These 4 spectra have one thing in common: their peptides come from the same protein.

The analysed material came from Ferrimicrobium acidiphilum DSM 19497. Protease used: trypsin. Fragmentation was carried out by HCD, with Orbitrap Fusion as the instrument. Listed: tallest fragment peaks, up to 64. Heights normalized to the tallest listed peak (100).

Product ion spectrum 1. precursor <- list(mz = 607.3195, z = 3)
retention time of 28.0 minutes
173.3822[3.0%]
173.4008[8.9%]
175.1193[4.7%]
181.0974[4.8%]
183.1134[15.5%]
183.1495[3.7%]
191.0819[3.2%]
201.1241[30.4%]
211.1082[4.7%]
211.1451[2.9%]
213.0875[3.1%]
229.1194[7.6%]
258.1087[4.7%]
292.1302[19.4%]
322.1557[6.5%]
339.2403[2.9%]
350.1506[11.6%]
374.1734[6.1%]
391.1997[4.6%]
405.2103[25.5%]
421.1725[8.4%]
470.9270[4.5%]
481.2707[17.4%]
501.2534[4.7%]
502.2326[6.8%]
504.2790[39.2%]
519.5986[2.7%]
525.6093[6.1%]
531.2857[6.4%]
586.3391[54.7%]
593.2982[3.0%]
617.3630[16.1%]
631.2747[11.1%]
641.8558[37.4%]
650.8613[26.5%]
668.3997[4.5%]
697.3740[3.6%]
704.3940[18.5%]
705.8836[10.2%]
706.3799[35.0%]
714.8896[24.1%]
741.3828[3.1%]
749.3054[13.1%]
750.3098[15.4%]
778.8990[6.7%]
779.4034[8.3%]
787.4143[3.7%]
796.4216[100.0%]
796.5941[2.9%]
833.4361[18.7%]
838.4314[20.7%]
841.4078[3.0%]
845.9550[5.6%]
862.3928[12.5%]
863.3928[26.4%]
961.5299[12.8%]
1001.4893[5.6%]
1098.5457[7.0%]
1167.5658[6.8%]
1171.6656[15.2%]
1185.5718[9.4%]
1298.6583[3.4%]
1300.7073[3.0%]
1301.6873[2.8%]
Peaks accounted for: y1 +R 175.1193 | y3 +TE 405.2103 | y4 +V 504.2790 | y5 +L 617.3630 | y6 +S 704.3940 | y7 +E 833.4361 | y8 +K 961.5299 | y8 2+ 481.2707 | y10 +PI 1171.6656 | y10 2+ 586.3391 | y11 +E 1300.7073 | y11 2+ 650.8613 | y12 2+ +Q 714.8896 | y13 2+ +Y 796.4216 | y13 3+ 531.2857 | y14 2+ +V 845.9550 | b2 +EV 229.1194 | y11-H2O 2+ 641.8558 | y12-H2O 2+ 705.8836 | y12-NH3 2+ 706.3799 | y13-H2O 2+ 787.4143 | b2-H2O 211.1082 | b3-H2O 374.1734 | b4-H2O 502.2326 | b5-H2O 631.2747 | b7-H2O 841.4078 | b9-H2O 1098.5457 | b10-H2O 1185.5718 | b10-H2O 2+ 593.2982 | b11-H2O 1298.6583 | a2 201.1241 | internal PI-CO 183.1495 | internal PI 211.1451 | internal QE 258.1087 | internal YQ 292.1302 | internal PIK 339.2403 | internal VYQ 391.1997 | internal YQE 421.1725 | internal PIKESL 668.3997
Interpretation: EVYQEPIKESLVTER, probability 99%

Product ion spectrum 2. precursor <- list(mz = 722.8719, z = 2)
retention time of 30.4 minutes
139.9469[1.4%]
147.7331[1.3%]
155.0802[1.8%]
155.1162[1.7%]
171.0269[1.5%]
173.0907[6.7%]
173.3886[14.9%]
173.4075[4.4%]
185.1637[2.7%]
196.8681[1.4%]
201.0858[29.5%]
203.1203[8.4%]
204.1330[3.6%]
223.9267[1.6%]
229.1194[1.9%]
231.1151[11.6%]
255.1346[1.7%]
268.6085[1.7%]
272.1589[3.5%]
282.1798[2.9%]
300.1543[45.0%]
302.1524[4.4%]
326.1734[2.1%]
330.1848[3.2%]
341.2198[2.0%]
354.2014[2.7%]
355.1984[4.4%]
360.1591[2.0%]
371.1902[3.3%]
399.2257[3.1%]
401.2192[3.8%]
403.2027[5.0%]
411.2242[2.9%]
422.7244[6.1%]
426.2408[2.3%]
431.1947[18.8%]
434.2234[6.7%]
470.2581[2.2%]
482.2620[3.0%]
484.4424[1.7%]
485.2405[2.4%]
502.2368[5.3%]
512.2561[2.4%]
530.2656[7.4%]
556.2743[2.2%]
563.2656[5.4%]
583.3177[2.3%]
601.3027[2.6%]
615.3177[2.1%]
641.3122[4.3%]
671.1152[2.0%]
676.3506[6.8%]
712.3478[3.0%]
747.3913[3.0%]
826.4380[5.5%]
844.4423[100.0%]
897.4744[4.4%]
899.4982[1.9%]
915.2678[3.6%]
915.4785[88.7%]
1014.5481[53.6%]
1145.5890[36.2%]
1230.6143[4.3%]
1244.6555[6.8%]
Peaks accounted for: y2 +GK 204.1330 | y4 +TE 434.2234 | y5 +Q[Deamidated] 563.2656 | y6 +L 676.3506 | y7 +A 747.3913 | y8 +P 844.4423 | y8 2+ 422.7244 | y9 +A 915.4785 | y10 +V 1014.5481 | y11 +M 1145.5890 | y12 +V 1244.6555 | b2 +AE 201.0858 | b3 +V 300.1543 | b4 +M 431.1947 | b5 +V 530.2656 | b6 +A 601.3027 | y8-H2O 826.4380 | y9-H2O 897.4744 | b5-H2O 512.2561 | a2 173.0907 | a3 272.1589 | a4 403.2027 | internal VM-CO 203.1203 | internal EV 229.1194 | internal VM 231.1151 | internal PAL 282.1798 | internal MVA 302.1524 | internal VMV 330.1848 | internal EVM 360.1591 | internal VMVA 401.2192 | internal PALQ[Deamidated] 411.2242 | internal PALQ[Deamidated]TE 641.3122
Interpretation: AEVMVAPALQ[Deamidated]TEGK, probability 99%

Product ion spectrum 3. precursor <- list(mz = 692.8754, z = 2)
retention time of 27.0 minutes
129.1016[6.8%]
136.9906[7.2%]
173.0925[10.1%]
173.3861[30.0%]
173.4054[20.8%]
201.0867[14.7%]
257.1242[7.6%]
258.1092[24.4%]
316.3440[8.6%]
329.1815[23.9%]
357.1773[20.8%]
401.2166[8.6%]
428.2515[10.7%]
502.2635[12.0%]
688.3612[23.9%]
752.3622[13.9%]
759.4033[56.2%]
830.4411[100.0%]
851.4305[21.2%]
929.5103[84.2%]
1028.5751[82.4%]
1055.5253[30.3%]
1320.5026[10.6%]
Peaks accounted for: y3 +PQ[Deamidated]R 401.2166 | y4 +T 502.2635 | y6 +SV 688.3612 | y7 +A 759.4033 | y8 +A 830.4411 | y9 +V 929.5103 | y10 +V 1028.5751 | b2 +AE 201.0867 | b3 +G 258.1092 | b4 +V 357.1773 | a2 173.0925 | a4 329.1815
Interpretation: AEGVVVAASVTPQ[Deamidated]R, probability 95%

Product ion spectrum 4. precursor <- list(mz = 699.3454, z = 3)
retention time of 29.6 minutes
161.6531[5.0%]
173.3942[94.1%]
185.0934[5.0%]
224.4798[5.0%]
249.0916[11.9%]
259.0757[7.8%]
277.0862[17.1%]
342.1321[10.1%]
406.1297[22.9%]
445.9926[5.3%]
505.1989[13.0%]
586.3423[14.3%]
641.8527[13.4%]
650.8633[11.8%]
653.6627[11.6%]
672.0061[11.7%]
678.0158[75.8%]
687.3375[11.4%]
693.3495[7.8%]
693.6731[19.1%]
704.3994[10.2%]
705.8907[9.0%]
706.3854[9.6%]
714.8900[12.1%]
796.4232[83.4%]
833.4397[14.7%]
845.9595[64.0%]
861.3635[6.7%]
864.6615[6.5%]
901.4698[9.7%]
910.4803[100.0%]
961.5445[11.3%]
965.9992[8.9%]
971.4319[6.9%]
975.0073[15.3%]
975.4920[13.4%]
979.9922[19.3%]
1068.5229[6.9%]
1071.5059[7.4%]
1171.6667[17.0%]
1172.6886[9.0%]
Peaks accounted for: y6 704.3994 | y7 +E 833.4397 | y8 +K 961.5445 | y10 +PI 1171.6667 | y10 2+ 586.3423 | y11 2+ +E 650.8633 | y12 2+ +Q 714.8900 | y13 2+ +Y 796.4232 | y14 2+ +V 845.9595 | y15 2+ +E 910.4803 | y16 2+ +Q[Deamidated] 975.0073 | b2 +M[Oxidation]Q[Deamidated] 277.0862 | b3 +E 406.1297 | b4 +V 505.1989 | y11-H2O 2+ 641.8527 | y12-H2O 2+ 705.8907 | y12-NH3 2+ 706.3854 | y15-H2O 2+ 901.4698 | y16-H2O 2+ 965.9992 | b2-H2O 259.0757 | b3-CH4SO 342.1321 | b7-CH4SO 861.3635 | b9-CH4SO 1071.5059 | a2 249.0916 | prec-CH4SO 3+ 678.0158 | prec-H2O 3+ 693.3495 | prec-NH3 3+ 693.6731
Interpretation: M[Oxidation]Q[Deamidated]EVYQEPIKESLVTER, probability 99%

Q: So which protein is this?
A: Putative oxidoreductase (FEAC_05060, A0A0D8FWX2).

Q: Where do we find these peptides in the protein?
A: MQEVYQEPIKESLVTER (107-123), EVYQEPIKESLVTER (109-123), AEGVVVAASVTPQR (129-142), AEVMVAPALQTEGK (362-375).

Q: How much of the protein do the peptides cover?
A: 45 of 387 residues; coverage 12%.